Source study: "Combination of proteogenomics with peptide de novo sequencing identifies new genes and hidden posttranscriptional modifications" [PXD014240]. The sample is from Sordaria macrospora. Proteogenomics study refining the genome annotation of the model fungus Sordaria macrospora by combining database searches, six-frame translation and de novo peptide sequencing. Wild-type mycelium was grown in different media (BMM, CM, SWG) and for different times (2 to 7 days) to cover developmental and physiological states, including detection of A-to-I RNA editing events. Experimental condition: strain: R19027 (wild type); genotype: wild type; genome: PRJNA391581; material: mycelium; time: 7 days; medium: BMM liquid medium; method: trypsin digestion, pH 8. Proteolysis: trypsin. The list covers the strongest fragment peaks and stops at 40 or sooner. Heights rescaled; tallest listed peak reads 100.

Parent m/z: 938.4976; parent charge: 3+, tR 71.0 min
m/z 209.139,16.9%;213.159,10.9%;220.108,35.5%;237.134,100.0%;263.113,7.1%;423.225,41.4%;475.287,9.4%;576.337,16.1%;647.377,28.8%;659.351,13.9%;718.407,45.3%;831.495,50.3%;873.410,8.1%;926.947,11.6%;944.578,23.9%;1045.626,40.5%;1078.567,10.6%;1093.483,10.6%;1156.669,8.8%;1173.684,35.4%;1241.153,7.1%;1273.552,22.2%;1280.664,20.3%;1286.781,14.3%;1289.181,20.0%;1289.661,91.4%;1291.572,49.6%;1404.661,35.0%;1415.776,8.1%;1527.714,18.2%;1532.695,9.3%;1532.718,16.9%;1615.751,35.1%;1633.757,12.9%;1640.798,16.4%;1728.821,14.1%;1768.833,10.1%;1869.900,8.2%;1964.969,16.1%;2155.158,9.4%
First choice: VHPPLDPSHESTTEIQTLLAATGTVAK
Probability: 0.90
Elemental formula: C123H201N33O42 | Error: +3.7 ppm | Backbone bonds with an ion: 11 of 26 | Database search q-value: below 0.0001 | Precursor neutral mass: 2812.471 Da | Stretches of unproven order: V1-H2, P3-D6, P7-E14, G23-K27
Fragment matches:
| m/z | ion |
|---|---|
| 475.287 | y5 |
| 576.337 | y6 |
| 647.377 | y7 |
| 718.407 | y8 |
| 831.495 | y9 |
| 944.578 | y10 |
| 1045.626 | y11 |
| 1173.684 | y12 |
| 1286.781 | y13 |
| 2155.158 | y21 |
| 1289.181 | y25^2+ |
| 237.134 | b2 |
| 659.351 | b6 |
| 1527.714 | b14 |
| 1640.798 | b15 |
| 1768.833 | b16 |
| 1869.900 | b17 |
| 1156.669 | y12-NH3 |
| 1280.664 | y25-NH3^2+ |
| 926.947 | b17-NH3^2+ |
| 1964.969 | b18-H2O |
| 1289.661 | b25-H2O^2+ |
| 209.139 | a2 |
| 423.225 | int. PPLD |